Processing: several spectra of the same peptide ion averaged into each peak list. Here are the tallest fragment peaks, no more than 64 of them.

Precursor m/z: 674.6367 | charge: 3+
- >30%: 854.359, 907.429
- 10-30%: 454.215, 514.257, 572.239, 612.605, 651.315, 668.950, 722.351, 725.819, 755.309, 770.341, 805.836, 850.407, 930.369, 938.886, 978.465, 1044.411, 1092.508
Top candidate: GEKPC(+57.02)PTC(+57.02)NAGQAHGFYK
Match confidence: almost certain, 99%
Also possible: -
Theoretical neutral mass: 2020.8884 Da
Residues whose order the peaks leave open: G1-E2, P6-T7, G15-K18
Assigned peaks:
y15 2+ 854.36
y8 907.43
parent-NH3 3+ 668.95
y6 722.35
y5 651.32
y13 2+ 725.82
y4 514.26
b7 770.34
y16 3+ 612.61
b5 572.24
y9 978.47
b8 930.37
y14 2+ 805.84
y8 2+ 454.22
y7 850.41
y10 1092.51
b9 1044.41

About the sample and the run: Taxon: Zea mays. Tandem mass spectra were obtained by CID.